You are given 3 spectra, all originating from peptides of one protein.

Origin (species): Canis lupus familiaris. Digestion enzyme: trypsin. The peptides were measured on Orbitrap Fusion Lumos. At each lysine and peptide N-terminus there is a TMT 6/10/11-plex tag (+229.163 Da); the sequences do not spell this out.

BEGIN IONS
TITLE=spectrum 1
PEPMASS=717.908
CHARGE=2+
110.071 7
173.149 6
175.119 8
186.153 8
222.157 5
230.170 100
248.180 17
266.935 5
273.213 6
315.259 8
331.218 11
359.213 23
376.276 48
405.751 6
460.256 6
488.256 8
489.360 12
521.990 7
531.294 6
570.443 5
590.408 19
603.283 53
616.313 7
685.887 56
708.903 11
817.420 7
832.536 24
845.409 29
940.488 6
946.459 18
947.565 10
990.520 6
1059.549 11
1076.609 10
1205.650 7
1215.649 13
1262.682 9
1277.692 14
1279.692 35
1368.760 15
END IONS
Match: EEDLETLK
Probability correct: 99%
Peaks accounted for:
- whole tag, 230.170
- a1, 331.218
- b1, 359.213
- y1, 376.276
- a2, 460.256
- b2, 488.256
- y2, 489.360
- y3, 590.408
- b3, 603.283
- p-H2O++, 708.903
- a5, 817.420
- y5, 832.536
- b5, 845.409
- b6, 946.459
- y6, 947.565
- b7, 1059.549
- y7, 1076.609

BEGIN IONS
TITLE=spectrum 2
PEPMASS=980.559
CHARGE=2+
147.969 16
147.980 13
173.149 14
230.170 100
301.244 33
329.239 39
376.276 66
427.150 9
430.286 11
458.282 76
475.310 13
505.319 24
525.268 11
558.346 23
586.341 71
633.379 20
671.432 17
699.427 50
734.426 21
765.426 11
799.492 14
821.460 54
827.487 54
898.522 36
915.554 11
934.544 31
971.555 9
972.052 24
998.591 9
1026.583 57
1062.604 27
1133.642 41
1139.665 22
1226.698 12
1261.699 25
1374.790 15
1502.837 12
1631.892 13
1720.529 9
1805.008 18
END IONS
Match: VEQLQAQLSTQEK
Probability correct: 99%
Peaks accounted for:
- whole tag, 230.170
- a1, 301.244
- b1, 329.239
- y1, 376.276
- a2, 430.286
- b2, 458.282
- y2, 505.319
- a3, 558.346
- b3, 586.341
- y3, 633.379
- a4, 671.432
- b4, 699.427
- y4, 734.426
- a5, 799.492
- y5, 821.460
- b5, 827.487
- b6, 898.522
- y6, 934.544
- p-H2O++, 971.555
- p-NH3++, 972.052
- a7, 998.591
- b7, 1026.583
- y7, 1062.604
- y8, 1133.642
- b8, 1139.665
- b9, 1226.698
- y9, 1261.699
- y10, 1374.790
- y11, 1502.837
- y12, 1631.892

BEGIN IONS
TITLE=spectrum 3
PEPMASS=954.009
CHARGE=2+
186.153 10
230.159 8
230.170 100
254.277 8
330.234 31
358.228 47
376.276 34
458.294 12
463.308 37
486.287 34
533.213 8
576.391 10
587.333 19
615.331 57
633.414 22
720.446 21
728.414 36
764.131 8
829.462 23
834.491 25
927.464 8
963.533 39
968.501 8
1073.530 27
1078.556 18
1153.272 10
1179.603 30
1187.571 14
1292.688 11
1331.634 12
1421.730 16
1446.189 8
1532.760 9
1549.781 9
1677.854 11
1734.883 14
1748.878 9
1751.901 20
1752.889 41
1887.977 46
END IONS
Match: QQELTDENSGLSK
Probability correct: 99%
Peaks accounted for:
- whole tag, 230.170
- a1, 330.234
- b1, 358.228
- y1, 376.276
- a2, 458.294
- y2, 463.308
- b2, 486.287
- y3, 576.391
- a3, 587.333
- b3, 615.331
- y4, 633.414
- y5, 720.446
- b4, 728.414
- b5, 829.462
- y6, 834.491
- b6-NH3, 927.464
- y7, 963.533
- b7, 1073.530
- y8, 1078.556
- y9, 1179.603
- b8, 1187.571
- y10, 1292.688
- b10, 1331.634
- y11, 1421.730
- y12-NH3, 1532.760
- y12, 1549.781

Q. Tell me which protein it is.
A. Calcium-binding and coiled-coil domain-containing protein 2 (CALCOCO2, A0A8C0LWK6).

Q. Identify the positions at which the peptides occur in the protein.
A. EEDLETLK (181-188), VEQLQAQLSTQEK (230-242), QQELTDENSGLSK (300-312).

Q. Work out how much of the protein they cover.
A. Covered residues: 34/449 (8%).